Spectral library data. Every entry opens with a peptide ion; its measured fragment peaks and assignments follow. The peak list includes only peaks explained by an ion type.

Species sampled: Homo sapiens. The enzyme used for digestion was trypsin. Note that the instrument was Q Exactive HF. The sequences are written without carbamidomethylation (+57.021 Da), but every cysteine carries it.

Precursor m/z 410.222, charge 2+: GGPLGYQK
115.051:6 b2;
129.102:66 y1-H2O;
130.086:24 y1-NH3;
136.076:47 imm(Y);
147.113:44 y1;
212.103:17 b3;
257.161:23 y2-H2O;
258.145:44 y2-NH3;
268.167:6 GPL internal;
275.172:36 y2;
349.153:4 GYQ internal;
353.201:21 y6 2+;
431.231:4 PLGY internal;
438.235:100 y3;
495.256:30 y4;
608.341:26 y5;
705.393:19 y6
Reliability: almost certain, 99%

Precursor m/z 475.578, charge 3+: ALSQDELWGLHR
110.071:15 imm(H);
157.133:100 a2;
159.091:27 imm(W);
173.128:6 LS-CO internal;
175.118:35 y1;
185.128:26 b2;
201.123:8 LS internal;
216.096:20 SQ internal;
244.093:4 QD internal;
245.075:9 DE internal;
295.151:4 y2-NH3;
312.177:11 y2;
326.170:8 y5-NH3 2+;
331.123:13 SQD internal;
358.162:4 DEL internal;
425.260:7 y3;
460.165:8 SQDE internal;
482.281:48 y4;
568.285:5 y9-H2O 2+;
620.808:4 y10 2+;
626.278:4 b6-H2O;
651.334:5 y5-NH3;
668.359:53 y5;
781.445:20 y6;
910.481:14 y7;
1025.511:33 y8
Reliability: almost certain, 99%

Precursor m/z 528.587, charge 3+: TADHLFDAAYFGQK
110.071:27 imm(H);
120.081:70 imm(F);
129.102:29 y1-H2O;
130.086:13 y1-NH3;
136.076:100 imm(Y);
145.097:17 a2;
147.113:21 y1;
173.091:9 b2;
186.088:6 GQ internal;
253.091:9 DH internal;
257.161:6 y2-H2O;
258.145:13 y2-NH3;
283.143:12 YF-CO internal;
311.139:8 YF internal;
324.129:8 ADH internal;
332.193:33 y3;
366.177:7 DHL internal;
397.184:7 a4;
400.683:6 b7 2+;
425.178:14 b4;
479.261:40 y4;
510.267:8 a5;
538.263:16 b5;
642.324:32 y5;
713.362:14 y6;
800.357:23 b7;
871.386:16 b8;
899.427:6 y8;
942.429:10 b9
Reliability: almost certain, 99%